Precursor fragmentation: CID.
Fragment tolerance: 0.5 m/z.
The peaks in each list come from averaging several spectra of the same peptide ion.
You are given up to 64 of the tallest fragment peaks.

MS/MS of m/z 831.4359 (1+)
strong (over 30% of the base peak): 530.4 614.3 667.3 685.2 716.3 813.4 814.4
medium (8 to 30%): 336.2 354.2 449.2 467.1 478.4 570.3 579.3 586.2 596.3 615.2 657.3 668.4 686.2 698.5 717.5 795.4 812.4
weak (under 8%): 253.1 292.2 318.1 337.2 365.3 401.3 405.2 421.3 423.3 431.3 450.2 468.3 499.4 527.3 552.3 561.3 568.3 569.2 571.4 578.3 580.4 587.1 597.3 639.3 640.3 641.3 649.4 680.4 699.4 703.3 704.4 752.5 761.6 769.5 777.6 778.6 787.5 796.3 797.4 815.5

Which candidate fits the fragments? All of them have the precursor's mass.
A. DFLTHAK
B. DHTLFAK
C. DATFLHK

B - DHTLFAK.

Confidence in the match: almost certain
Marked peaks: 354.2 b3 | 449.2 b4-H2O | 450.2 b4-H2O isotope | 467.1 b4 | 468.3 b4 isotope | 478.4 y4 | 579.3 y5 | 580.4 y5 isotope | 586.2 a5 | 596.3 b5-H2O | 597.3 b5-H2O isotope | 614.3 b5 | 615.2 b5 isotope | 657.3 a6 | 667.3 b6-H2O | 668.4 b6-H2O isotope | 685.2 b6 | 686.2 b6 isotope | 698.5 y6-H2O | 699.4 y6-H2O isotope | 716.3 y6 | 813.4 precursor-H2O